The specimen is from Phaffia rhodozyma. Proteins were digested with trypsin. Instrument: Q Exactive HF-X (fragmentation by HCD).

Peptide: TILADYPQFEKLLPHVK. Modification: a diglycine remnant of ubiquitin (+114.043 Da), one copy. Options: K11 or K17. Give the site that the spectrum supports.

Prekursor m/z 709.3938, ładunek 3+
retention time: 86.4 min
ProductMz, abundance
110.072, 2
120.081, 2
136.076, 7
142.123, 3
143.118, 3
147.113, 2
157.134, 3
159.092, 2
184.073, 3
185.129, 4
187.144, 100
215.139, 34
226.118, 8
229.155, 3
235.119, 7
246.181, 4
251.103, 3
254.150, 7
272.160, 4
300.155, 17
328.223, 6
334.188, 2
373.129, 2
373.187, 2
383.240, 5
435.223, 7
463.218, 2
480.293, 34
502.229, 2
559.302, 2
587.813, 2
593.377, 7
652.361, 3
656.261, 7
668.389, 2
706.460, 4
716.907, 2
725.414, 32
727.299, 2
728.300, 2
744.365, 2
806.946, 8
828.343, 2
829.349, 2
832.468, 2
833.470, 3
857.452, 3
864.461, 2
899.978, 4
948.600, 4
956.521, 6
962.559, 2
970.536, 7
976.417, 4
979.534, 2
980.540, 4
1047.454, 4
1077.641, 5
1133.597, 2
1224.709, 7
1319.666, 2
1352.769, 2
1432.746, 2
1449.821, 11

K11 carries the modification: TILADYPQFEK[GG]LLPHVK. y3 at 383.240, y4 at 480.293 and y5 at 593.377 can be matched with the modification on K11, but not with it on K17.

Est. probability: 99%
Labelled peaks: 147.113 is y1; 246.181 is y2; 383.240 is y3; 480.293 is y4; 593.377 is y5; 706.460 is y6; 948.600 is y7; 1077.641 is y8; 1224.709 is y9; 1352.769 is y10; 1449.821 is y11; 725.414 is y11²⁺; 806.946 is y12²⁺; 864.461 is y13²⁺; 899.978 is y14²⁺; 956.521 is y15²⁺; 215.139 is b2; 328.223 is b3; 229.155 is y2-NH3; 716.907 is y11-NH3²⁺; 187.144 is a2; 157.134 is LA-CO internal; 185.129 is LA internal; 226.118 is PQ internal; 235.119 is PH internal; 300.155 is LAD internal; 334.188 is PHV internal; 373.187 is PQF internal; 463.218 is LADY internal; 502.229 is PQFE internal; 744.365 is PQFEK[GG] internal; 857.452 is PQFEK[GG]L internal; 110.072 is immonium H; 120.081 is immonium F; 136.076 is immonium Y